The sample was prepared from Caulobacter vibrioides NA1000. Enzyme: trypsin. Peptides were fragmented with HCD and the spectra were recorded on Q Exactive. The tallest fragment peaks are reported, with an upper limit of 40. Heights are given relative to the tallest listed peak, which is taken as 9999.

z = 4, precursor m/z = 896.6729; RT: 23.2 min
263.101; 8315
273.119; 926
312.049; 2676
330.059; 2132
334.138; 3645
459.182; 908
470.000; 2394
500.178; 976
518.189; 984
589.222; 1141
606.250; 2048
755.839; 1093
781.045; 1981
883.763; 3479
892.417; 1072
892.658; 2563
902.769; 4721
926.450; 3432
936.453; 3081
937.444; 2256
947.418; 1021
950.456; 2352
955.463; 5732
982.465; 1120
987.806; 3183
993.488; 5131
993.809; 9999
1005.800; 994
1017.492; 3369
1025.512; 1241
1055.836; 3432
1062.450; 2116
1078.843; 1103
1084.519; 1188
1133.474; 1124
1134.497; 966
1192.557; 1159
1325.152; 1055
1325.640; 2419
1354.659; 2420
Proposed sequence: FDASNANGTGPGLW(+31.99)DVVGRKPAAHADFNYSTGMK
P(correct): 30%
Other contenders: none
Observed mass: 3582.662 Da
Annotated peaks:
- y8, 947.42
- y9, 1062.45
- y24^2, 1325.15
- y24^3, 883.76
- y25^3, 902.77
- y26^3, 936.45
- y27^3, 955.46
- b2, 263.10
- b3, 334.14
- b6, 606.25
- b5-NH3, 518.19
- b6-NH3, 589.22
- p-NH3^4, 892.42
- ASN internal, 273.12